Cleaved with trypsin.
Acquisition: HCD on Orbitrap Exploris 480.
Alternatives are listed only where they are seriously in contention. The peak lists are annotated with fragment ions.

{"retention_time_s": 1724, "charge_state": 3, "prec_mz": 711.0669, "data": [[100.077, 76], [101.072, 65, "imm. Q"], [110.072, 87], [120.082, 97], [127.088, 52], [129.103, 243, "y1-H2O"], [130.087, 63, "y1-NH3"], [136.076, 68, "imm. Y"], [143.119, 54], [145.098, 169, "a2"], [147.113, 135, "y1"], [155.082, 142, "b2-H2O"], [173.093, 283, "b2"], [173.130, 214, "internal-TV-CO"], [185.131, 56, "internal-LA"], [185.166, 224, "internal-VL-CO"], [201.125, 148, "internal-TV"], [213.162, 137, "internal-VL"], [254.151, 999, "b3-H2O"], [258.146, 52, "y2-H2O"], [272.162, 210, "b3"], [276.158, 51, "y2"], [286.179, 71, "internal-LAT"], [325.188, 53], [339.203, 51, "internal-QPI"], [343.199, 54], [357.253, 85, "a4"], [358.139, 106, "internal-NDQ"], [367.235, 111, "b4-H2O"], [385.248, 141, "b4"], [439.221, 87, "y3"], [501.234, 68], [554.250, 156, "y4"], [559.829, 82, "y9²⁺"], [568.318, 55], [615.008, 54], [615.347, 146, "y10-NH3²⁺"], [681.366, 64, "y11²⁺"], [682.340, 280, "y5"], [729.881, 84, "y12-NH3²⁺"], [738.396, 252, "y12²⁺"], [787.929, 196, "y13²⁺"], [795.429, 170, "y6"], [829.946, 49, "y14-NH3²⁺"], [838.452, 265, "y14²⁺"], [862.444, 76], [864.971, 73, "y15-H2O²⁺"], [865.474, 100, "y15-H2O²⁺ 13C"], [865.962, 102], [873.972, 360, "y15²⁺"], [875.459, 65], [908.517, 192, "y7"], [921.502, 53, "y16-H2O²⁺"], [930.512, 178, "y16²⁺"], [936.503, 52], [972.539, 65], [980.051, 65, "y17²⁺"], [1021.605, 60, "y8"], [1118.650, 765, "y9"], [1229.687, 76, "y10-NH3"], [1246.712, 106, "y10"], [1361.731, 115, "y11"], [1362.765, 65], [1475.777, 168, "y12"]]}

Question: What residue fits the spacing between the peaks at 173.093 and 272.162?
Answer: The peaks are 99.069 apart, matching valine (V) with residue mass 99.068.

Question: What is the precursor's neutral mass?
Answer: Result 2130.179 Da; calc: (m/z − 1.00728) × 3.

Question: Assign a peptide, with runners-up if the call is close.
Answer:
  ATVLATVNDQPILIKDYEK (confidence 0.99)

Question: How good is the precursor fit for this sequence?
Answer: The calculated m/z is 711.0597, so the error is +10.1 ppm.

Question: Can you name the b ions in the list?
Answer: b2, b3 and b4.